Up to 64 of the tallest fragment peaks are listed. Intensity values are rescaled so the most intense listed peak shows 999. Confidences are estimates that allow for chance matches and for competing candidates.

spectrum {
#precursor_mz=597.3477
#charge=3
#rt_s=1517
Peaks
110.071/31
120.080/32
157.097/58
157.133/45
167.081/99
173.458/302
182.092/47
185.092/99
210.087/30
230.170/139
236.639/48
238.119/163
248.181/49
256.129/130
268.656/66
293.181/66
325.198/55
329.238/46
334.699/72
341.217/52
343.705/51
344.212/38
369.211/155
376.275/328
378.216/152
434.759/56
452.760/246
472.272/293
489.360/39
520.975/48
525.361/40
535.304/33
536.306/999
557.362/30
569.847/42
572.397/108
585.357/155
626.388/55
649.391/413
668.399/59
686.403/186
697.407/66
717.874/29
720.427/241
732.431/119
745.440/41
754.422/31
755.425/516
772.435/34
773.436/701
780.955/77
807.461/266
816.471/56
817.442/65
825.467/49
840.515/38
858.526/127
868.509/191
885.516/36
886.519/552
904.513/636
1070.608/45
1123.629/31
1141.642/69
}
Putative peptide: (+229.16)-NQLTSLPSAIC(+57.02)K(+229.16) [99%]
Chemical formula: C72[13C]8H138N18[15N]2O23S
Mass error: +2.2 ppm
Explained intensity: 78%
Cleavages seen: 11 of 11
Protein: Protein flightless-1 homolog (FLII, Q13045)
Neutral mass: 1789.021 Da
Stretches of unproven order: none
Interpreted peaks:
y2: 536.306
b5: 773.436
y6: 904.513
b6: 886.519
b5-H2O: 755.425
y3: 649.391
y1: 376.275
b2: 472.272
y5: 807.461
y6++: 452.760
y4: 720.427
b6-H2O: 868.509
b4: 686.403
int PSA-H2O: 238.119
b3: 585.357
int LPSA: 369.211
cleaved tag: 230.170
int PSA: 256.129
a6: 858.526
int PS: 185.092
int PS-H2O: 167.081
b9: 1141.642
y2++: 268.656
b4-H2O: 668.399
int PS-CO: 157.097
y3++: 325.198
b8: 1070.608
a5: 745.440
b1: 344.212
b9-H2O: 1123.629
a3: 557.362

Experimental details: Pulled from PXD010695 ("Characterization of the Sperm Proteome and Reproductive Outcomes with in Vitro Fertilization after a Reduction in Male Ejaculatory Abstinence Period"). Taxonomy: Homo sapiens. Sperm proteins digested with trypsin; label-free LC-MS/MS proteomics and analysis of lysine modifications (trimethyl, butyryl, propionyl, malonyl). Recorded for this sample: material: sperm from semen; clinical group: normal. Digestion was done with trypsin. MS2 spectra: HCD, acquired on Orbitrap Fusion.